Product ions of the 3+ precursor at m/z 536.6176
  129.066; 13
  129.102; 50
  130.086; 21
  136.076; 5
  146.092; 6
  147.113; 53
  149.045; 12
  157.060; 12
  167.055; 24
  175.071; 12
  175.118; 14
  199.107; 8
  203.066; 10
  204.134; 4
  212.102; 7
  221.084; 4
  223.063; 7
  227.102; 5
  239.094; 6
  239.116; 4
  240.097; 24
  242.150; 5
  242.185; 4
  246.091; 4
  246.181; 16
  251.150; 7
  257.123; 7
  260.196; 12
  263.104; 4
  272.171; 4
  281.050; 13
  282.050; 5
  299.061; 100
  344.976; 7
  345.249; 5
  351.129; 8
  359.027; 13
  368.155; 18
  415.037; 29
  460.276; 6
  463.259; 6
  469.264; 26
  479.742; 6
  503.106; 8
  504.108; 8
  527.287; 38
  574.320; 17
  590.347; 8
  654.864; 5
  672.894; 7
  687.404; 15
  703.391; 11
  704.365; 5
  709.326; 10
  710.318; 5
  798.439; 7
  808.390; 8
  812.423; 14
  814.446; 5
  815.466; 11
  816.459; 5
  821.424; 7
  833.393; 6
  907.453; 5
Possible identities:
1. SDPEGENIHAGLLKK [0.90]
Theoretical neutral mass: 1606.8315 Da
Intensity explained: 24%
Backbone bonds with an ion: 4 of 14
Protein: Pyridoxal-dependent decarboxylase domain-containing protein 1 (PDXDC1, Q6P996)
Protein positions: 537-551
Protein's organism: Homo sapiens
Neutral mass: 1606.831 Da
Assignments:
| m/z | ion |
|---|---|
| 129.102 | y1-H2O |
| 130.086 | y1-NH3 |
| 147.113 | y1 |
| 175.071 | a2 |
| 203.066 | b2 |
| 469.264 | y13+++ |
| 590.347 | y11++ |
| 654.864 | y12++ |
| 703.391 | y13++ |

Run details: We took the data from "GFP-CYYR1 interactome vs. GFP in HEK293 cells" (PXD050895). Species of origin: Homo sapiens. The sample: strain: HEK293; material: cell lysate; extract: GFP-Trap affinity pull-down. Protease used: trypsin. These are HCD spectra acquired on Q Exactive HF-X.